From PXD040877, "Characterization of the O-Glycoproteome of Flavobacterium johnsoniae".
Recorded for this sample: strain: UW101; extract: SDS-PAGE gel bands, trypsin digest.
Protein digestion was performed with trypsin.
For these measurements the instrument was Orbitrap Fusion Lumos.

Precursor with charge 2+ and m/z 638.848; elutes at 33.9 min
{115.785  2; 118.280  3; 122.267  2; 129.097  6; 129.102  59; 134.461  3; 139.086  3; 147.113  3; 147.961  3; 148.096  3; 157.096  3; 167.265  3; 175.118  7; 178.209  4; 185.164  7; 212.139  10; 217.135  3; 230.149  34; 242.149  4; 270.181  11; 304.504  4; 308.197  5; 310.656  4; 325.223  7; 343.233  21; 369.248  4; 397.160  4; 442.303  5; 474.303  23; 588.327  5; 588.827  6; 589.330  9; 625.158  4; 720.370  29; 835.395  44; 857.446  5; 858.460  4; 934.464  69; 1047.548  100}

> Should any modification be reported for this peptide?
Modifications to report: none.

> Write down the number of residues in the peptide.
Residues: 11.

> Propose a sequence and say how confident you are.
TKLVDMDLSVR 99%

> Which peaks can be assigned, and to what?
  175.118 y1
  212.139 b2-H2O
  230.149 b2
  325.223 b3-H2O
  343.233 b3
  442.303 b4
  474.303 y4
  588.327 y10²⁺
  588.827 y10²⁺ iso1
  589.330 y5
  720.370 y6
  835.395 y7
  934.464 y8
  1047.548 y9

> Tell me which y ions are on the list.
y1, y4, y5, y6, y7, y8, y9 and y10.

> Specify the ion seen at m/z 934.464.
The annotation at m/z 934.464 is y8, which stands for the last 8 residues (VDMDLSVR), charge 1+.

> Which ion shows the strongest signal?
m/z: 1047.548 | Ion: y9 | Description: the last 9 residues (LVDMDLSVR), charge 1+